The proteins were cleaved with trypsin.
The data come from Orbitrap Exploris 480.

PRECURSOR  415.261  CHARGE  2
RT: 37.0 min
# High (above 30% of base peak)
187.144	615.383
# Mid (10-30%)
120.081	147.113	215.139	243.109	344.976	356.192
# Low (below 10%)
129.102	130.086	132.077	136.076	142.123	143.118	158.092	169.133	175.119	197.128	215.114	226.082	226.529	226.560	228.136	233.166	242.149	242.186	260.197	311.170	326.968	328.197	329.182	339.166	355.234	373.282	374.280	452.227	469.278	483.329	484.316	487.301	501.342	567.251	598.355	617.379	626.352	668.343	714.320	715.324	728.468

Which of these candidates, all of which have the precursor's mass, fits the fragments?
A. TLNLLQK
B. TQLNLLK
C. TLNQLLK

TLNQLLK, listed as C.

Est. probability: 98%
Assigned peaks:
ion	m/z
y1-H2O	129.102
y1-NH3	130.086
y1	147.113
a2	187.144
b2-H2O	197.128
internal NQ-CO	215.114
b2	215.139
internal LN	228.136
internal QL	242.149
y2-H2O	242.186
internal NQ	243.109
y2	260.197
b3-H2O	311.170
b3	329.182
internal QLL	355.234
internal LNQ	356.192
y3	373.282
internal LNQL	469.278
y4-H2O	483.329
y4-NH3	484.316
y4	501.342
y5-NH3	598.355
y5	615.383
y6	728.468